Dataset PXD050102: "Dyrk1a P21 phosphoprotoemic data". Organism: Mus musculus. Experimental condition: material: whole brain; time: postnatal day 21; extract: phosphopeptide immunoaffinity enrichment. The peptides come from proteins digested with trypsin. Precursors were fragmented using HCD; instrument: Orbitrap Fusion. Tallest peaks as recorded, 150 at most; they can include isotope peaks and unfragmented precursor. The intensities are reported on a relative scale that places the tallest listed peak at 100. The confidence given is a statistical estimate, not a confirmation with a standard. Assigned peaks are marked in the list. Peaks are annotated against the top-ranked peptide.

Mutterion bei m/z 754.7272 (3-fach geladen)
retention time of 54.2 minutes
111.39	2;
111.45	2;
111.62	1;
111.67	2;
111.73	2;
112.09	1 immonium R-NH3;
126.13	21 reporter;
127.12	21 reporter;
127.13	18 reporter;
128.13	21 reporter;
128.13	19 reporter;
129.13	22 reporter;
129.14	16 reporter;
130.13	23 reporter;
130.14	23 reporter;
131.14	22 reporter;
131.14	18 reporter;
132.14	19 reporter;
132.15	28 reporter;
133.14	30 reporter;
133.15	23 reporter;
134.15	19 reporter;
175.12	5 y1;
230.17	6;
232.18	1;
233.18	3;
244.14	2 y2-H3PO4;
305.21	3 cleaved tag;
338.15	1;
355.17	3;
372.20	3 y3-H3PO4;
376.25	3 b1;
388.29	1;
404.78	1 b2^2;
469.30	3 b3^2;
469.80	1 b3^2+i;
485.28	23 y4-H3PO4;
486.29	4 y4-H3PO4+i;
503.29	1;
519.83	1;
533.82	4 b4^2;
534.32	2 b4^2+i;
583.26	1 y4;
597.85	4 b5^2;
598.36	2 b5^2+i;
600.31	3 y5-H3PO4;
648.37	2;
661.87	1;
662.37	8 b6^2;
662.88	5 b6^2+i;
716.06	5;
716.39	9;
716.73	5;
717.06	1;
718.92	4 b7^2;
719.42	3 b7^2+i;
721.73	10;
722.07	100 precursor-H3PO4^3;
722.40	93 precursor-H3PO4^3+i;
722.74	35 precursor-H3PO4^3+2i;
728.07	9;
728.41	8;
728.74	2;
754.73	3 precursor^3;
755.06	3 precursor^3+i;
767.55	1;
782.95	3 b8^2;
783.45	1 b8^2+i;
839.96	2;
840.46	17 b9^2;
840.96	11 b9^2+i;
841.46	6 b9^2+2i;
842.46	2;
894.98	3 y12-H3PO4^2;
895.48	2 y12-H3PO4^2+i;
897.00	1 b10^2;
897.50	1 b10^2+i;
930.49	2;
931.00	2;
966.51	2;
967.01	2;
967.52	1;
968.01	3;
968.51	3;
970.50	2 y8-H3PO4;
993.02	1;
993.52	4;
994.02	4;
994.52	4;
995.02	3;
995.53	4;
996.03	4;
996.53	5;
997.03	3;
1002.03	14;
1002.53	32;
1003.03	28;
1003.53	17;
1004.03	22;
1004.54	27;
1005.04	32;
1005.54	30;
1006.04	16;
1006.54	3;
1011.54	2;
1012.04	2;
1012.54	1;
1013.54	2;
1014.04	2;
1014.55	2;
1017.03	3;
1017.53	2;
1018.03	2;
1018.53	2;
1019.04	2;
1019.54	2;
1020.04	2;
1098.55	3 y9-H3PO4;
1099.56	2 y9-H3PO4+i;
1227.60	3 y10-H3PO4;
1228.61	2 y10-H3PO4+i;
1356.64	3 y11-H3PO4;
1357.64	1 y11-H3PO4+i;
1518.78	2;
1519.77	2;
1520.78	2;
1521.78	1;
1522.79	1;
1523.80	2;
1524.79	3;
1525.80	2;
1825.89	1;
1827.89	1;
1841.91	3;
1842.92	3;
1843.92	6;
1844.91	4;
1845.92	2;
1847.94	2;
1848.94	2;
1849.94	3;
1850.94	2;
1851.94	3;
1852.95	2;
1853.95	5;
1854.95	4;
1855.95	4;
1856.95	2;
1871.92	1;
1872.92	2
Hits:
  (tmtpro)-AK(tmtpro)EEQELQDIQS(ph)R 99%
Modified residues: a TMTpro tag on the N-terminus, a TMTpro tag on K2 and phosphorylation on S12
Formula: C80[13C]14H159N22[15N]4O35P
Calculated mass: 2261.1550 Da
Precursor error: +2.1 ppm
Matched intensity: 62%
Bonds covered: 11 of 12
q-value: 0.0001
Source protein: Neuronal membrane glycoprotein M6-b (Gpm6b, P35803)
Protein's organism: Mus musculus
Neutral mass: 2261.160 Da